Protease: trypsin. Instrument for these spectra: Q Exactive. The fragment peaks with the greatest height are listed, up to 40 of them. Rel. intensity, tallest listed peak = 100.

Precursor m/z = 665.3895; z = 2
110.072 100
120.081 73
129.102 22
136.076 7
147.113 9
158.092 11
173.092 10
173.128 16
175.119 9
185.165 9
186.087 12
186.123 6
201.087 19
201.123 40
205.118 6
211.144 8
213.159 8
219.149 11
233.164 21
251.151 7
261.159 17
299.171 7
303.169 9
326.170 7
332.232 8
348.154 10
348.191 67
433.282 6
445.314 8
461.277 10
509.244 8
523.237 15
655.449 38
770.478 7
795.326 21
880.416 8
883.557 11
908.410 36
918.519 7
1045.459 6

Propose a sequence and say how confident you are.
EAFVIDPLIGKK, firm

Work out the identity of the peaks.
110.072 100 ?
120.081 73 imm(F)
129.102 22 y_1-H2O+
136.076 7 ?
147.113 9 y_1+
158.092 11 ?
173.092 10 a_2+
173.128 16 ?
175.119 9 ?
185.165 9 ?
186.087 12 ?
186.123 6 ?
201.087 19 b_2+
201.123 40 ?
205.118 6 ?
211.144 8 ?
213.159 8 ?
219.149 11 ?
233.164 21 ?
251.151 7 ?
261.159 17 ?
299.171 7 ?
303.169 9 ?
326.170 7 internal IDP
332.232 8 y_3+
348.154 10 b_3+
348.191 67 ?
433.282 6 y_8-H2O++
445.314 8 y_4+
461.277 10 ?
509.244 8 ?
523.237 15 ?
655.449 38 y_6+
770.478 7 y_7+
795.326 21 ?
880.416 8 ?
883.557 11 y_8+
908.410 36 ?
918.519 7 ?
1045.459 6 ?

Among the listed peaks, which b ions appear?
b2 and b3.

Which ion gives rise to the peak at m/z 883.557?
The peak at m/z 883.557 is y_8+: the last 8 residues (IDPLIGKK), charge 1+.

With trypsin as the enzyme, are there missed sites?
Yes; the enzyme missed 1, after K11.